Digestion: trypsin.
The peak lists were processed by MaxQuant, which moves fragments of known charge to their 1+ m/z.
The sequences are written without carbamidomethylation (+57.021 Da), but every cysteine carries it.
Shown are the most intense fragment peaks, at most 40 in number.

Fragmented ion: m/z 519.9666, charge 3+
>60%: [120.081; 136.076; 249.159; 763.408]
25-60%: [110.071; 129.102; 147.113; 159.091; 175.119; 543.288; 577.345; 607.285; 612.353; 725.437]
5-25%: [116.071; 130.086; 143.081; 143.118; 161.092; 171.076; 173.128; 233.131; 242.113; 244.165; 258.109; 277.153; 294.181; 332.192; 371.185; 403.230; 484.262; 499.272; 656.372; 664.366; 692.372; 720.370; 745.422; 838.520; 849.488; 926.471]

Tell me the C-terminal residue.
Lysine, symbol K.

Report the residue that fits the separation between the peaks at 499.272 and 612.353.
The peaks are 113.081 apart, matching leucine or isoleucine (L/I) with residue mass 113.084.

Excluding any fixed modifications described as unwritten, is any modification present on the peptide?
Yes, this peptide has oxidation on M10.

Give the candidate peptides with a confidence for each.
KPICLIILGM[Oxidation]AGAGK (99%)

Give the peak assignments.
- y1-H2O, 129.10
- y1-NH3, 130.09
- y1, 147.11
- y4, 332.19
- y5, 403.23
- int. PICL, 484.26
- b4, 499.27
- y7-CH4SO, 543.29
- y7, 607.29
- b5, 612.35
- y8-CH4SO, 656.37
- y8, 720.37
- b6, 725.44
- b7, 838.52

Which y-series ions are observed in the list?
y1, y4, y5, y7 and y8.

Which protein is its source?
GPN-loop GTPase (LOC118281111, A0A9R0E1F1, Spodoptera frugiperda), residues 17 to 31; the same sequence is also encoded elsewhere (other genes: 2).

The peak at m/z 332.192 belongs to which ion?
m/z 332.192 represents y4, namely the last 4 residues (GAGK), charge 1+.